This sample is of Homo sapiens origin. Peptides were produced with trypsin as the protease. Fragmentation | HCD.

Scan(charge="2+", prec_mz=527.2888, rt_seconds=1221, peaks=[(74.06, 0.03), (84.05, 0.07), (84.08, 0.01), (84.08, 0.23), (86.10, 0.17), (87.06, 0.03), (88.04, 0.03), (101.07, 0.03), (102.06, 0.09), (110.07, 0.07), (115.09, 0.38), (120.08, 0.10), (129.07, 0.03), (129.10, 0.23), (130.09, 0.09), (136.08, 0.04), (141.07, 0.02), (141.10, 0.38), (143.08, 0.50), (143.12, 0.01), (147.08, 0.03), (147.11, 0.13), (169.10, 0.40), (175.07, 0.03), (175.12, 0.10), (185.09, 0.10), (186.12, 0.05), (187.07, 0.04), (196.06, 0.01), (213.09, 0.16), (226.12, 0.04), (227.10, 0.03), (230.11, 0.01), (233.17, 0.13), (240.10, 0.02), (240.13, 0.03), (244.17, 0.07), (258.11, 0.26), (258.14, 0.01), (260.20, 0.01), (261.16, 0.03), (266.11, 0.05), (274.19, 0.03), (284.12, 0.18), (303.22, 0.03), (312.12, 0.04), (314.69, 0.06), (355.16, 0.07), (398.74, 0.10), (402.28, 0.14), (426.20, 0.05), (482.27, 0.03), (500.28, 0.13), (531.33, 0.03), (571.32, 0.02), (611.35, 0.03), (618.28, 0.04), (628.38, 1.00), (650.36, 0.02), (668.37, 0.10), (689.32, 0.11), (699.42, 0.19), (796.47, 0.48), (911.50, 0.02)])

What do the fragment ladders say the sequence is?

The precursor has m/z 527.2888 and charge 2+, which gives a neutral mass of 1052.563 Da.

The y ladder begins at 19.018 (water plus a proton) and is read from the C-terminus:
y1 147.11: +128.09 = K
y2 303.22: +156.11 = R
y3 402.28: +99.06 = V
y4 531.33: +129.05 = E
y5 628.38: +97.05 = P
y6 699.42: +71.04 = A
y7 796.47: +97.05 = P
y8 911.50: +115.03 = D
Delta (MH+ - last y): 142.07 = maybe A + A

Series: b; read from: N-terminus; start: a proton (1.007):
b2 143.08: +142.07 = maybe A + A
b3 258.11: +115.03 = D
b4 355.16: +97.05 = P
b5 426.20: +71.04 = A

The steps fix <gap 142.07>DPAPEVRK, where a mass stands for residues that they leave open.

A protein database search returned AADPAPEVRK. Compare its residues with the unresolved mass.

142.07 = AA (calculated 142.074)
Total: 1052.561 Da calculated, 1052.563 Da from the precursor.

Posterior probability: 0.99
Fragment assignments: 84.05 imm E-H2O, 84.08 imm K-NH3, 88.04 imm D, 102.06 imm E, 115.09 a(2), 129.10 y(1)-H2O, 130.09 y(1)-NH3, 141.10 PA-CO internal, 143.08 b(2), 147.11 y(1), 169.10 PA internal, 185.09 DP-CO internal, 187.07 AD internal, 213.09 DP internal, 227.10 PE internal, 230.11 a(3), 240.10 b(3)-H2O, 258.11 b(3), 284.12 ADP internal, 303.22 y(2), 314.69 y(5)++, 355.16 b(4), 398.74 y(7)++, 402.28 y(3), 426.20 b(5), 482.27 PEVR internal, 531.33 y(4), 611.35 y(5)-NH3, 628.38 y(5), 650.36 PAPEVR internal, 699.42 y(6), 796.47 y(7), 911.50 y(8)